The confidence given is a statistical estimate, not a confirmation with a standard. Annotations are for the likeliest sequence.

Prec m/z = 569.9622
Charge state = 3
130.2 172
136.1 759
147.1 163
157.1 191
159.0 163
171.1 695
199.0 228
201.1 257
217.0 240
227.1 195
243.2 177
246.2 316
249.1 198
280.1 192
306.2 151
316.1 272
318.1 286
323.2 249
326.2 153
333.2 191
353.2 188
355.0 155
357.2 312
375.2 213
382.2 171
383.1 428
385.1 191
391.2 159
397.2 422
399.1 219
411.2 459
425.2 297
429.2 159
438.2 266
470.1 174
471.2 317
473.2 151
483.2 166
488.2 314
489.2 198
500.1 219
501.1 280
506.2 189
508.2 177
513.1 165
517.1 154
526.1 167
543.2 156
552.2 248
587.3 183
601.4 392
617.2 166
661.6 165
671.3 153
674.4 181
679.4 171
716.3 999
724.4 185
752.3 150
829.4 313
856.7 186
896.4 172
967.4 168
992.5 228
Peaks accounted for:
y1 +K: 147.1
y2 +V: 246.2
y3 +E: 375.2
y4 +L: 488.2
y5 +L: 601.4
y7 +LD: 829.4
b2 +TD: 217.0
y3-H2O: 357.2
y4-NH3: 471.2
b2-H2O: 199.0
b4-H2O: 383.1
a6: 617.2
y6 or b7: 716.3
y8 or b9: 992.5
imm Y: 136.1
Best candidate: TDLADEAYLDLLEVK
Chance of being right: 99%
Modified residues: none; Formula: C76H122N16O28; Calculated mass: 1706.8614 Da; Matched intensity: 34%; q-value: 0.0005; From protein: Cobalamin synthesis protein, P47K (Tery_0441, Q119C4); Observed mass: 1706.865 Da; Residues the ladder does not order: T1-D2, L3-Y8, L9-D10

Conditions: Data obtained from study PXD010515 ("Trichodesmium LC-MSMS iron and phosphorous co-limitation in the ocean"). Source species: Trichodesmium erythraeum IMS101. The sample: strain: IMS101. Proteins were cut into peptides with trypsin. MS/MS acquired on Orbitrap Fusion. Fragments were measured at unit resolution, so match them within 0.5 m/z.